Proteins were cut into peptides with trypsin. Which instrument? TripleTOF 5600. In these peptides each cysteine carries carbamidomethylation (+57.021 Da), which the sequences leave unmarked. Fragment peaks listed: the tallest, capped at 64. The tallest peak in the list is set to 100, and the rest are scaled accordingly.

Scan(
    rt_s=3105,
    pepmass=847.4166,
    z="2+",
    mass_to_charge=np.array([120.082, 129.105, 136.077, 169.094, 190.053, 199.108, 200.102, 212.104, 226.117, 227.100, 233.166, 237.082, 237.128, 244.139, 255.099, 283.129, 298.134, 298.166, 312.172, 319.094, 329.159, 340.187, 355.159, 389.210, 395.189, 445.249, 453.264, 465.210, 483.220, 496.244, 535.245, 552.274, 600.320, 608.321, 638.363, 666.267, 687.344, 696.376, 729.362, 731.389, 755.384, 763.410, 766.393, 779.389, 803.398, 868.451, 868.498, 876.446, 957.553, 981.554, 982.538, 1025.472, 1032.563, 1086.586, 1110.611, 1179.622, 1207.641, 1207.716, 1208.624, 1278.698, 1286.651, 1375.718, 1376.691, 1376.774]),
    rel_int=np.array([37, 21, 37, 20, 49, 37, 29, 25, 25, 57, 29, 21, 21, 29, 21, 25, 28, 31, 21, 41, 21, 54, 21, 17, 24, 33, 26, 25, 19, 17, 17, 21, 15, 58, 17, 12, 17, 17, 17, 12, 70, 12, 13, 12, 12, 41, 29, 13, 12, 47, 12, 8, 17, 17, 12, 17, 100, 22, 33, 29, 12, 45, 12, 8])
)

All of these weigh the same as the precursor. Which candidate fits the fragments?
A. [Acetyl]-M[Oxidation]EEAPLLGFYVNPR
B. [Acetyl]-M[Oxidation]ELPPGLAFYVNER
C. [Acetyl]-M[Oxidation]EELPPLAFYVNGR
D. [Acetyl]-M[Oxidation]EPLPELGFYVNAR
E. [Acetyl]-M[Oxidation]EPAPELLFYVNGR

Answer: E

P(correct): 99%
Annotation: 120.082 imm. F | 136.077 imm. Y | 190.053 b1 | 255.099 b2-CH4SO | 319.094 b2 | 329.159 y3-NH3 | 340.187 int PEL | 395.189 int EPAP | 445.249 y4 | 608.321 y5 | 755.384 y6 | 868.451 y7 | 981.554 y8 | 1110.611 y9 | 1207.641 y10 | 1278.698 y11 | 1375.718 y12